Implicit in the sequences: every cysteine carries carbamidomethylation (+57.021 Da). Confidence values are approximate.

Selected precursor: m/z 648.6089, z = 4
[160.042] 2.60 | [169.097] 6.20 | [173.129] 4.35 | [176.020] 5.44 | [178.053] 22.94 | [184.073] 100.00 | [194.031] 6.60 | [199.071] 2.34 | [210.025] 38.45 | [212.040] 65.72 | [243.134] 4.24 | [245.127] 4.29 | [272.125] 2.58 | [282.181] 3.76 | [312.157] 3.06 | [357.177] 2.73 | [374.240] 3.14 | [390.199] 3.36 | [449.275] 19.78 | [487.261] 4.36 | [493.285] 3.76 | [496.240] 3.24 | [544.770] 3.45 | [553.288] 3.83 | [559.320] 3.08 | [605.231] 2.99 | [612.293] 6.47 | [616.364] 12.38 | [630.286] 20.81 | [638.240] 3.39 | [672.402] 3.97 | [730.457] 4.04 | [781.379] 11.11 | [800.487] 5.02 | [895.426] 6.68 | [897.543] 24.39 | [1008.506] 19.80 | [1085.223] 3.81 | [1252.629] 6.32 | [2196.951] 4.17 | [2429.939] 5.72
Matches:
1. NTDSHLINLPFLESLPAILENIK (90%)
Modified residues: none
Formula: C118H191N29O36
Error: +2.3 ppm
Explained intensity: 28%
Bond coverage: 9 of 22
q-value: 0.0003
Species: Salmo salar
Neutral mass: 2590.406 Da
Order not fixed by the main ion series: N1-I7, L12-L15, A17-I18, L19-E20, N21-K23
Fragment annotation: y8 897.543 | b9 1008.506 | y8 2+ 449.275 | y5 616.364 | b7 781.379 | b8 895.426 | b11 1252.629 | y7 800.487 | b10 2+ 553.288 | internal LPA 282.181 | b10-NH3 2+ 544.770 | internal FLE 390.199 | b9-NH3 2+ 496.240 | y3 374.240 | internal LEN 357.177 | b2-NH3 199.071

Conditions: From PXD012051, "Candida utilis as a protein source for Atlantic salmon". The origin of the sample is Salmo salar. Sample details: material: blood plasma. Protease used: trypsin. Which instrument? Q Exactive.